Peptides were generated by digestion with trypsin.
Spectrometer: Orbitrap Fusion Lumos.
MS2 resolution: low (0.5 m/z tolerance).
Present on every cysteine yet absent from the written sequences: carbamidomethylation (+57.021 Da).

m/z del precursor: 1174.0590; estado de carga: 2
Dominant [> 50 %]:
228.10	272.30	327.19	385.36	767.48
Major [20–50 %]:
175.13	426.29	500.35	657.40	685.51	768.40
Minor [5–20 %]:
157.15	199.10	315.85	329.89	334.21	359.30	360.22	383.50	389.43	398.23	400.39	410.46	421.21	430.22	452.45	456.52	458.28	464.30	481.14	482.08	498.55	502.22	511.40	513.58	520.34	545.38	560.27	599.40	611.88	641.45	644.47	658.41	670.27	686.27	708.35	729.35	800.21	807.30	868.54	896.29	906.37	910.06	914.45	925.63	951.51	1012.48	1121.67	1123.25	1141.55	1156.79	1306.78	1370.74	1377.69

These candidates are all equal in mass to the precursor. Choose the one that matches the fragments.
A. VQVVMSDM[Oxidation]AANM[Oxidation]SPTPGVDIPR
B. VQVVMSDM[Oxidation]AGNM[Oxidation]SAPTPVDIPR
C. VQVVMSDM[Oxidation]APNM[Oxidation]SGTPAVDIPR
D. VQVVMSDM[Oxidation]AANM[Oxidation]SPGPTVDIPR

Option: C; peptide: VQVVMSDM[Oxidation]APNM[Oxidation]SGTPAVDIPR. Matched b and y ions stand at 14 for A, 14 for B, 18 for C and 14 for D.

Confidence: 0.85
Next best: VQVVM[Oxidation]SDMAPNM[Oxidation]SGTPAVDIPR (0.10)
Fragment matches (top candidate):
y1-H2O 157.15
y1 175.13
b2 228.10
y2 272.30
b3 327.19
y3 385.36
a4 398.23
b4 426.29
y4 500.35
y5 599.40
b6 644.47
y6 670.27
y7 767.48
y7 iso1 768.40
y8 868.54
b8 906.37
y9 925.63
y10 1012.48
y11-H2O 1141.55
y13 1370.74